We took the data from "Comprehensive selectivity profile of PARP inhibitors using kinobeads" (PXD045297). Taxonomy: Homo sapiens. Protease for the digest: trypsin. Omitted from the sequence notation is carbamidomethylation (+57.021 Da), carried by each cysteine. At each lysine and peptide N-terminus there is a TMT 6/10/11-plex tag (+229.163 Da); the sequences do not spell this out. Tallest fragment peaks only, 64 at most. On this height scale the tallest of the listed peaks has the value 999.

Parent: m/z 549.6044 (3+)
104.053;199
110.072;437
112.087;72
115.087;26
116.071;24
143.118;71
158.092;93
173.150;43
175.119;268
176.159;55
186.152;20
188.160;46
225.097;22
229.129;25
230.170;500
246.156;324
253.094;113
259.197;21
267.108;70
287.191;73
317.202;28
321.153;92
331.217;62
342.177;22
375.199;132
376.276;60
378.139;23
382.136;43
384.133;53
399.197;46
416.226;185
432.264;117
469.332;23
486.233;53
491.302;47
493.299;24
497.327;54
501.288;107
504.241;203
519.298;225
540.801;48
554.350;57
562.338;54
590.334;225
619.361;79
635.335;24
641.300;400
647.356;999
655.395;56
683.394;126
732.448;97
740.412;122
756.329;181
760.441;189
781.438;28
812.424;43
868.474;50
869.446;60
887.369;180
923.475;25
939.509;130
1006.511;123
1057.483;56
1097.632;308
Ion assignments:
ion	m/z
imm M	104.053
imm H	110.072
imm R-NH3	112.087
y1-NH3+	158.092
y1+	175.119
int. DH-CO	225.097
y2-NH3+	229.129
tag ion	230.170
y2+	246.156
int. DH	253.094
int. HE	267.108
y5++	321.153
b1+	331.217
y3+	375.199
int. DHE	382.136
int. MDH	384.133
b2+	432.264
y4-H2O+	486.233
a3+	491.302
b3-H2O+	501.288
y4+	504.241
b3+	519.298
a4+	562.338
b4+	590.334
a5+	619.361
y5+	641.300
b5+	647.356
a6+	732.448
y6+	756.329
b6+	760.441
y7+	887.369
b8+	1006.511
y9+	1057.483
Peptide matches: {"TTSAGIMDHEEAR": 0.99}
Modifications: only the fixed ones
Chemical formula: C64[13C]4H112N19[15N]O25S
Intensity explained: 75%
Cleavages seen: 12 of 12
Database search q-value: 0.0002
Protein match: Small ribosomal subunit protein uS8 (RPS15A, P62244)
Taxon: Homo sapiens
Precursor neutral mass: 1645.791 Da
Cleavage: one end was not made by the enzyme
Residues the ladder does not order: none